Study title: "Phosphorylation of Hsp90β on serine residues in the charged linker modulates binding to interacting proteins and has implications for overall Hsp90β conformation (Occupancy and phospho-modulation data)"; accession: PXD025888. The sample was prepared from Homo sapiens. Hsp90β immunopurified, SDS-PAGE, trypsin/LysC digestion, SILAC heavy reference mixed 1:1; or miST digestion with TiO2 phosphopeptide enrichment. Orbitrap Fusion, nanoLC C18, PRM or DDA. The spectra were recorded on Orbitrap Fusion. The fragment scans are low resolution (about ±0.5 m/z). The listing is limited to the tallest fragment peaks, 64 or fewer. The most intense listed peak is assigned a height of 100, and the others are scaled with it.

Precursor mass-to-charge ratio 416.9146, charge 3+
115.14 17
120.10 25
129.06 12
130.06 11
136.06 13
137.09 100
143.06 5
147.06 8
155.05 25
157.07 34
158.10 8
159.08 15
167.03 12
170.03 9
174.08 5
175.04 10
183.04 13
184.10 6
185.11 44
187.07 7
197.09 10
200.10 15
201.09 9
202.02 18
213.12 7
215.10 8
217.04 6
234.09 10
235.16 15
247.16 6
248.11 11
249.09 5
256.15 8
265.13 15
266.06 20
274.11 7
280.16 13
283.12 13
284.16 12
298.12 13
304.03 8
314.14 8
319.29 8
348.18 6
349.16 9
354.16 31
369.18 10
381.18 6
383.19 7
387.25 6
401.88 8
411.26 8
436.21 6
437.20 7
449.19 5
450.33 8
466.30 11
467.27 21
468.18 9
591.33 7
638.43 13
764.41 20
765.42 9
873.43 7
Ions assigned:
- 137.09: y1-H2O
- 354.16: y3
- 155.05: y1
- 120.10: imm. F
- 467.27: y4
- 266.06: y2-NH3
- 764.41: y7
- 202.02: b2
- 265.13: y2-H2O
- 283.12: y2
- 234.09: y4²⁺ or b4-H2O²⁺
- 765.42: y7 isotope
- 349.16: b3
- 174.08: a2
- 449.19: y4-H2O
Suggested sequence: SNFK[Label:13C(6)15N(2)]PSLLAQK[Label:13C(6)15N(2)] (confident)
Modifications: a heavy SILAC label on K4 and a heavy SILAC label on K11
Elemental formula: C44[13C]12H93N11[15N]4O16
Theoretical neutral mass: 1247.7209 Da
Precursor error: +0.9 ppm
Backbone bonds with an ion: 7 of 10